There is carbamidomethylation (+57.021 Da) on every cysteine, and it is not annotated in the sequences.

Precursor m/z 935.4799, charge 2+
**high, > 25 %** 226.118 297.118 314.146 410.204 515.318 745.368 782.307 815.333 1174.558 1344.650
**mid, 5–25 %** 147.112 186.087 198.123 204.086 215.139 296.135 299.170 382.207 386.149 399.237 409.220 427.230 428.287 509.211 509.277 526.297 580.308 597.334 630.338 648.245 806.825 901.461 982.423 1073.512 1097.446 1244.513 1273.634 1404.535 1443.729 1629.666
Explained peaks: y1 +K = 147.112 | y4 +PAL = 428.287 | y5 +S = 515.318 | y7 +N[+0.9840]D = 745.368 | y9 +GV = 901.461 | y11 +GD = 1073.512 | y12 +T = 1174.558 | y13 +V = 1273.634 | y14 +A = 1344.650 | y15 +V = 1443.729 | b2 +QG = 186.087 | b3 +Q = 314.146 | b4 +I = 427.230 | b5 +V = 526.297 | b6 +A = 597.334 | b3-H2O = 296.135 | b3-NH3 = 297.118 | b4-H2O = 409.220 | b4-NH3 = 410.204 | b6-NH3 = 580.308 | a4 = 399.237 | int GQI = 299.170
Potential peptides:
1. QGQIVAVTGDGVN[+0.9840]DSPALK (very high, 99%)
Elemental formula: C79H132N22O30 | Backbone bonds with an ion: 12 of 18 | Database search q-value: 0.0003 | Protein match: Sodium/potassium-transporting ATPase subunit alpha (TRIADDRAFT_63163, B3RIH3) | Position in protein: 675-693 | Precursor neutral mass: 1868.945 Da | Order not fixed by the main ion series: Q1-G2, G9-D10, G11-V12, N13-D14, P16-L18

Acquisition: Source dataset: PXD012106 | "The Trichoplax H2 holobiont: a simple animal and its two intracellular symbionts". Sample: Trichoplax sp. H2. Sample details: material: whole animals. Digested with trypsin. Data were collected with HCD fragmentation on Q Exactive.